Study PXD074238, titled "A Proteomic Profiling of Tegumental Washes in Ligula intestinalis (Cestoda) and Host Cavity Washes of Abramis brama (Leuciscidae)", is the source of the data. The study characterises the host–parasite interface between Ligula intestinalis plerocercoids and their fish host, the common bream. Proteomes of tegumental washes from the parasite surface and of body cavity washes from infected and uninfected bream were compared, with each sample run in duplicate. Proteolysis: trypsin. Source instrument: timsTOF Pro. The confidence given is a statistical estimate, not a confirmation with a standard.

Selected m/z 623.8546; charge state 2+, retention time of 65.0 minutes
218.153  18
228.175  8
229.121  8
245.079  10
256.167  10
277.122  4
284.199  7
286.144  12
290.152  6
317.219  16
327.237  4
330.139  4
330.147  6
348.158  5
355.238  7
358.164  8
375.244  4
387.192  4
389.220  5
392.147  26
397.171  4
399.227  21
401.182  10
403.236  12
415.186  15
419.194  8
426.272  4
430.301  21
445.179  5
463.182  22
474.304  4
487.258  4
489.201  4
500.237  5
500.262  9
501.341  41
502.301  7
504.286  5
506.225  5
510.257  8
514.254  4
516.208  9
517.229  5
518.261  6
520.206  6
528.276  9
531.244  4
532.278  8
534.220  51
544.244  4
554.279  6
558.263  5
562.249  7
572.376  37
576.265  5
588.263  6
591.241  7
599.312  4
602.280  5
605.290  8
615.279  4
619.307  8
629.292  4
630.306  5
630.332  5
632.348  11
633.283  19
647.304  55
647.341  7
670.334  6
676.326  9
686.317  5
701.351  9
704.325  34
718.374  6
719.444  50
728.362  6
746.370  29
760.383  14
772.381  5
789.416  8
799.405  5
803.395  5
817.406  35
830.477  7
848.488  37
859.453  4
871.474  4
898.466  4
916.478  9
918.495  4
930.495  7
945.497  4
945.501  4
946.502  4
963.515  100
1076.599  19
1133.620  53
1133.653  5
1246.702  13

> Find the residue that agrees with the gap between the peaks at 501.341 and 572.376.
With a residue mass of 71.037, alanine (A) matches the gap of 71.035.

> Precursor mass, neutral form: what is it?
Result 1245.695 Da; calc: (m/z − 1.00728) × 2.

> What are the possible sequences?
IGIDEFAALVKA (99%)

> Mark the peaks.
218.153 is y2 | 317.219 is y3 | 430.301 is y4 | 501.341 is y5 | 572.376 is y6 | 719.444 is y7 | 848.488 is y8 | 963.515 is y9 | 1076.599 is y10 | 1133.620 is y11 | 284.199 is b3 | 399.227 is b4 | 746.370 is b7 | 817.406 is b8 | 930.495 is b9 | 830.477 is y8-H2O | 945.501 is y9-H2O | 946.502 is y9-NH3 | 510.257 is b5-H2O | 728.362 is b7-H2O | 799.405 is b8-H2O | 718.374 is a7 | 789.416 is a8 | 1246.702 is prec | 256.167 is internal-AAL | 290.152 is internal-FAA | 330.147 is internal-EFA-H2O | 348.158 is internal-EFA | 358.164 is internal-IDE | 392.147 is internal-DEF | 403.236 is internal-FAAL | 419.194 is internal-EFAA | 463.182 is internal-DEFA

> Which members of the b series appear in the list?
b3, b4, b7, b8 and b9.

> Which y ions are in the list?
y2, y3, y4, y5, y6, y7, y8, y9, y10 and y11.

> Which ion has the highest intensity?
m/z 963.515 = y9; the last 9 residues (DEFAALVKA), charge 1+.

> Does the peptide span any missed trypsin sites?
1, located after K11.